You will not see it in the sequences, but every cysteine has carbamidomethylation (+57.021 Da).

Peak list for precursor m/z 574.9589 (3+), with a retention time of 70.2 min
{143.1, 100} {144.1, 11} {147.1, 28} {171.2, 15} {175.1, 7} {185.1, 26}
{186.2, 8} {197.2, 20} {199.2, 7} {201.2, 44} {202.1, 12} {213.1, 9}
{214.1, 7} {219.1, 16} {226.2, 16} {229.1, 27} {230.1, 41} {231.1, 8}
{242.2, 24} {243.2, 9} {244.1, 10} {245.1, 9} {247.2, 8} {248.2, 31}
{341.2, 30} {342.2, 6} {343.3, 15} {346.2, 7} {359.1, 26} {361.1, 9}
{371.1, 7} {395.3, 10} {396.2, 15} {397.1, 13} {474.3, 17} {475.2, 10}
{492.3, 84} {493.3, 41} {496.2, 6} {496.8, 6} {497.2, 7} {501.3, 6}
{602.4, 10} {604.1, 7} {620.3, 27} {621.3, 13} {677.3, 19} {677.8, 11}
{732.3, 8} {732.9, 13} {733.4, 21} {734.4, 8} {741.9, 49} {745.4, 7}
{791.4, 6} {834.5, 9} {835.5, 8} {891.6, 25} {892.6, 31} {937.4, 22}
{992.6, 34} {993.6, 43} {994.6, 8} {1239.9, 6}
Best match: AAVENDMTGTLKPFTK
Reliability: 99%
Mods: none | Calculated mass: 1721.8658 Da | Error: -6.3 ppm | Intensity explained: 40% | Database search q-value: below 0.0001 | From protein: Uncharacterized protein (AB1Y20_009951, A0AB34K5Z0) | Position in protein: 287-302 | Precursor neutral mass: 1721.855 Da | Order not shown by the fragments: N5-M7, L11-K12
Peak annotations:
- y1, 147.1
- y2, 248.2
- y3, 395.3
- y4, 492.3
- y6, 733.4
- y7, 834.5
- y8, 891.6
- y9, 992.6
- y9++, 496.8
- y12++, 677.3
- b2, 143.1
- b3, 242.2
- b4, 371.1
- b10++, 496.2
- y4-H2O, 474.3
- y5-H2O, 602.4
- a4, 343.3
- y5 or y11++, 620.3
- y6 isotope, 734.4

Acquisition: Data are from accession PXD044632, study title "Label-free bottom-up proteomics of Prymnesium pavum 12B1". The specimen is from Prymnesium parvum. Conditions of this sample: strain: 12B1; material: lyophilized cell pellet; extract: tryptic peptides (urea/SDS lysate). Protein cleavage by trypsin. Spectra were acquired by HCD fragmentation; the instrument was Orbitrap Fusion. Low-resolution MS/MS; allow 0.5 m/z on fragment masses.